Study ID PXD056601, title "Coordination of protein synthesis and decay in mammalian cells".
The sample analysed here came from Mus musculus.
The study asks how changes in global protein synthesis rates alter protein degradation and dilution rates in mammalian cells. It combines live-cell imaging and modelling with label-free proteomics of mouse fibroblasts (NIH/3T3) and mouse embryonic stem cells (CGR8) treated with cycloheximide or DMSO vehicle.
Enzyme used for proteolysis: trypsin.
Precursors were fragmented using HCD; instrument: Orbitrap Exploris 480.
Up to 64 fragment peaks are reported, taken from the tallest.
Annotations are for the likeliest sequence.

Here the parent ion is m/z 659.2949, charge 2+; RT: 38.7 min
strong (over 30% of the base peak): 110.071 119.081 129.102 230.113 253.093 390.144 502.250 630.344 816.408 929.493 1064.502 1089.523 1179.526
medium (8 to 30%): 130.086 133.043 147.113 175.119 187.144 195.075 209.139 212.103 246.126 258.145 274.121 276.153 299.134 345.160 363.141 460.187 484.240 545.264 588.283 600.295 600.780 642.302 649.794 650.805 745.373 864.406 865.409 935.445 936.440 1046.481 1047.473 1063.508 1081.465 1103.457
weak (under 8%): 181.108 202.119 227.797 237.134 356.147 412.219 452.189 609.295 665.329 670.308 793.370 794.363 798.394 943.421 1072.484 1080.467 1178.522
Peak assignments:
175.12: y1 +R
1103.46: y9
187.14: a2
110.07: imm. H
Likeliest peptide: TLNSSENEHMR
Conf.: 0.60
Not ruled out: -
Probable co-eluting peptide: TQC[+57.0215]IADKPEEK, charge 2, m/z 659.82; its peaks: y1 147.11, b2 230.11, y2 276.15, b3 390.14, y4 502.25, y5 630.34, y6 745.37, y7 816.41, y8 929.49, y9 1089.52